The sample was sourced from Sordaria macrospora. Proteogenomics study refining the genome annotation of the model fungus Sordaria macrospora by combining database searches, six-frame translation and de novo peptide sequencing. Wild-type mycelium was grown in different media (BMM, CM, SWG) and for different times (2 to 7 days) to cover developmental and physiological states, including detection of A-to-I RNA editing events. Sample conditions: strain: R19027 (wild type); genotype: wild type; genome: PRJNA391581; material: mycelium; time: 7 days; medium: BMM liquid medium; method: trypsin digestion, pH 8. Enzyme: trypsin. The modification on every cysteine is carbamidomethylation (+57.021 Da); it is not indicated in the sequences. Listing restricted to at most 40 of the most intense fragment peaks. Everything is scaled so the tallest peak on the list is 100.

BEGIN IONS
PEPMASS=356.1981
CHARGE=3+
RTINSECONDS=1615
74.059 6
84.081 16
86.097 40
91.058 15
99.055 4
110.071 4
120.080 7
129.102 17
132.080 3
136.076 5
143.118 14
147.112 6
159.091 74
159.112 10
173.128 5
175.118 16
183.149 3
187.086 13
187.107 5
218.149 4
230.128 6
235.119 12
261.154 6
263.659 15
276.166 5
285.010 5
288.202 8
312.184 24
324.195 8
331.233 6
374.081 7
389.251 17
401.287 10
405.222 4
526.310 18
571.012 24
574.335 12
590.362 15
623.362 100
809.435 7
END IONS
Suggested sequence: VSAWPHITR, very strong
PTMs: none; Molecular formula: C49H75N15O12; Matched intensity: 62%; Cleavages seen: 7 of 8; Protein: Helicase-like protein (SMACR_05247, A0A8S8ZWK9); Position in protein: 62-70; Observed mass: 1065.572 Da; Specificity: one end was not made by the enzyme; Residues the ladder does not order: V1-S2
Annotation: 74.06 -> T immonium, 86.10 -> L/I immonium, 110.07 -> H immonium, 159.09 -> W immonium, 159.11 -> a2, 175.12 -> y1, 187.11 -> b2, 235.12 -> internal-PH, 263.66 -> y4²⁺, 276.17 -> y2, 312.18 -> y5²⁺, 389.25 -> y3, 405.22 -> y6²⁺, 526.31 -> y4, 623.36 -> y5, 809.44 -> y6